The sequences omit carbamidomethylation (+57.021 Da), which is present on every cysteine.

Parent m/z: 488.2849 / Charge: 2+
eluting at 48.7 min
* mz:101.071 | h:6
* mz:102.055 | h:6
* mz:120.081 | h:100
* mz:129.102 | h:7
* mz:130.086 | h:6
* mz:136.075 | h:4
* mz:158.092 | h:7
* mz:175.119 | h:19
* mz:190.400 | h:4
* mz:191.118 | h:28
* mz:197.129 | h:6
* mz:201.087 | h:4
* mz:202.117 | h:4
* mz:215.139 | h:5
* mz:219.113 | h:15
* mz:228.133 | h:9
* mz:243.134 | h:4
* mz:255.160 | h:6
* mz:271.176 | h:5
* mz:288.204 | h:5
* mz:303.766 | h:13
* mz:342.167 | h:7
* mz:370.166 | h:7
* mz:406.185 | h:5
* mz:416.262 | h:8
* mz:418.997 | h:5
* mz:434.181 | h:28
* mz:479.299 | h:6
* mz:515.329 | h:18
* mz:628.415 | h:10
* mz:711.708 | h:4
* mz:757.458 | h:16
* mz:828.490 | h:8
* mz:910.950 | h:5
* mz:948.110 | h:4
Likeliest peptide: FAEIVQLR
Confidence: 0.99
Could also be: none
Modified residues: none; Formula: C45H74N12O12; Calculated monoisotopic mass: 974.5549 Da; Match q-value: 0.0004; From protein: V-type proton ATPase subunit B (Vha55, P31409); Location: 47-54; Order not fixed by the main ion series: none
Matched peaks:
* mz:101.071 | h:6 | annotation:imm(Q)
* mz:102.055 | h:6 | annotation:imm(E)
* mz:120.081 | h:100 | annotation:imm(F)
* mz:129.102 | h:7 | annotation:unknown
* mz:130.086 | h:6 | annotation:unknown
* mz:136.075 | h:4 | annotation:unknown
* mz:158.092 | h:7 | annotation:y1-NH3
* mz:175.119 | h:19 | annotation:y1
* mz:190.400 | h:4 | annotation:unknown
* mz:191.118 | h:28 | annotation:a2
* mz:197.129 | h:6 | annotation:unknown
* mz:201.087 | h:4 | annotation:internal AE
* mz:202.117 | h:4 | annotation:unknown
* mz:215.139 | h:5 | annotation:internal EI-CO
* mz:219.113 | h:15 | annotation:b2
* mz:228.133 | h:9 | annotation:internal VQ
* mz:243.134 | h:4 | annotation:internal EI
* mz:255.160 | h:6 | annotation:unknown
* mz:271.176 | h:5 | annotation:y2-NH3
* mz:288.204 | h:5 | annotation:y2
* mz:303.766 | h:13 | annotation:unknown
* mz:342.167 | h:7 | annotation:unknown
* mz:370.166 | h:7 | annotation:unknown
* mz:406.185 | h:5 | annotation:unknown
* mz:416.262 | h:8 | annotation:y3
* mz:418.997 | h:5 | annotation:unknown
* mz:434.181 | h:28 | annotation:unknown
* mz:479.299 | h:6 | annotation:unknown
* mz:515.329 | h:18 | annotation:y4
* mz:628.415 | h:10 | annotation:y5
* mz:711.708 | h:4 | annotation:unknown
* mz:757.458 | h:16 | annotation:y6
* mz:828.490 | h:8 | annotation:y7
* mz:910.950 | h:5 | annotation:unknown
* mz:948.110 | h:4 | annotation:unknown

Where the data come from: Origin (species): Drosophila melanogaster. Experimental condition: extract: affinity pull-down. Peptides were generated by digestion with trypsin. Note that the data were acquired on Q Exactive with HCD fragmentation.